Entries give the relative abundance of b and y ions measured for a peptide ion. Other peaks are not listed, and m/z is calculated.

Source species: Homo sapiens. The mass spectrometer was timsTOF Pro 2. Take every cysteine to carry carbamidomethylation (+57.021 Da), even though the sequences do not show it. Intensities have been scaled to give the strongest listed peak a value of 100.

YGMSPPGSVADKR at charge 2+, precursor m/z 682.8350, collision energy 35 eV
```
• 221.092; 37 = b2
• 303.214; 100 = y2
• 352.133; 45 = b3
• 439.165; 45 = b4
• 536.217; 18 = b5
• 588.346; 40 = y5
• 675.378; 67 = y6
• 732.400; 38 = y7
• 829.453; 92 = y8
• 926.505; 100 = y9
• 947.429; 80 = b10
• 1013.537; 18 = y10
• 1190.551; 18 = b12
• 1201.599; 67 = y12
```

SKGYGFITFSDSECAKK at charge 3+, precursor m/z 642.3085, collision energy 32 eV
```
• 427.724; 100 = b8++
• 506.276; 38 = y4
• 536.242; 45 = y9++
• 602.288; 45 = b11++
• 640.309; 17 = b6
• 722.350; 17 = y6
• 854.441; 50 = b8
• 855.396; 69 = y15++
• 924.409; 22 = y8
• 1172.525; 36 = y10
```

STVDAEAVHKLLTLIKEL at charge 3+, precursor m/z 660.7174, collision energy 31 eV
```
• 189.087; 52 = b2
• 389.239; 12 = y3
• 474.219; 16 = b5
• 604.392; 65 = y10++
• 615.408; 35 = y5
• 716.455; 52 = y6
• 789.485; 88 = y14++
• 796.456; 15 = b15++
• 846.998; 31 = y15++
• 896.533; 100 = y16++
• 942.623; 12 = y8
```

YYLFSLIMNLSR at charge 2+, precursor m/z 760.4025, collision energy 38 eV
```
• 327.134; 55 = b2
• 440.218; 100 = b3
• 489.278; 57 = y4
• 620.318; 24 = y5
• 733.403; 52 = y6
• 933.519; 57 = y8
• 1080.587; 31 = y9
• 1193.671; 26 = y10
• 1258.654; 24 = b10
```

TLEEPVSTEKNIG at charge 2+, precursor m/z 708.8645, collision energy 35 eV
```
• 344.182; 27 = b3
• 431.261; 50 = y4
• 473.224; 100 = b4
• 847.452; 19 = y8
• 944.505; 19 = y9
• 1114.563; 21 = b10
• 1202.590; 42 = y11
```

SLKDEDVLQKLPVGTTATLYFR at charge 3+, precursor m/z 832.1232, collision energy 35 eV
```
• 444.245; 56 = b4
• 573.288; 29 = b5
• 578.814; 49 = b10++
• 598.335; 24 = y4
• 613.332; 53 = y11++
• 635.356; 67 = b11++
• 699.382; 14 = y5
• 733.922; 100 = y13++
• 787.383; 34 = b7
• 854.493; 17 = y15++
• 972.515; 13 = y8
• 1029.536; 12 = y9
• 1083.576; 83 = y19++
• 1128.605; 26 = y10
• 1147.623; 12 = y20++
• 1225.658; 50 = y11
```

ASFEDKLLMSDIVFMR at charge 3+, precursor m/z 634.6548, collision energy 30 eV
```
• 453.228; 88 = y3
• 552.296; 51 = y4
• 619.292; 54 = b11++
• 665.380; 50 = y5
• 676.875; 57 = y11++
• 734.389; 58 = y12++
• 780.407; 51 = y6
• 791.393; 40 = b7
• 867.439; 27 = y7
• 872.444; 48 = y14++
• 904.477; 13 = b8
• 915.960; 100 = y15++
• 998.480; 52 = y8
• 1111.564; 26 = y9
• 1224.648; 14 = y10
• 1237.577; 30 = b11
```

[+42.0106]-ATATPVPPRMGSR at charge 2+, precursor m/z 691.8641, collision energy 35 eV
```
• 215.103; 27 = b2
• 286.140; 48 = b3
• 387.187; 100 = b4
• 583.309; 47 = b6
• 703.367; 57 = y6
• 777.414; 26 = b8
• 800.420; 33 = y7
• 996.541; 48 = y9
• 1097.588; 39 = y10
• 1168.625; 27 = y11
```

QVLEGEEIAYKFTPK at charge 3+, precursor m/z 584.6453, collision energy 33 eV
```
• 228.134; 55 = b2
• 244.166; 100 = y2
• 345.213; 88 = y3
• 427.742; 78 = y7++
• 484.284; 87 = y8++
• 492.282; 14 = y4
• 613.327; 68 = y10++
• 620.377; 20 = y5
• 641.838; 93 = y11++
• 706.359; 16 = y12++
• 762.901; 36 = y13++
• 783.440; 55 = y6
• 785.368; 14 = b7
• 854.477; 61 = y7
• 967.561; 17 = y8
• 1096.604; 16 = y9
```

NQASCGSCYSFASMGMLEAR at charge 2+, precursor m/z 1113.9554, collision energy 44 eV
```
• 314.146; 13 = b3
• 375.199; 46 = y3
• 401.178; 15 = b4
• 488.283; 100 = y4
• 561.209; 13 = b5
• 676.345; 14 = y6
• 705.262; 56 = b7
• 807.385; 28 = y7
• 894.417; 60 = y8
• 965.454; 54 = y9
• 1112.523; 14 = y10
• 1115.388; 42 = b10
• 1199.555; 13 = y11
• 1262.457; 37 = b11
• 1333.494; 13 = b12
```

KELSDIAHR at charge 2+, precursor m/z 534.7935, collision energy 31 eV
```
• 258.145; 48 = b2
• 312.178; 24 = y2
• 458.261; 63 = b4
• 496.299; 100 = y4
• 573.288; 13 = b5
• 611.326; 42 = y5
• 698.358; 75 = y6
• 811.442; 70 = y7
• 940.485; 31 = y8
```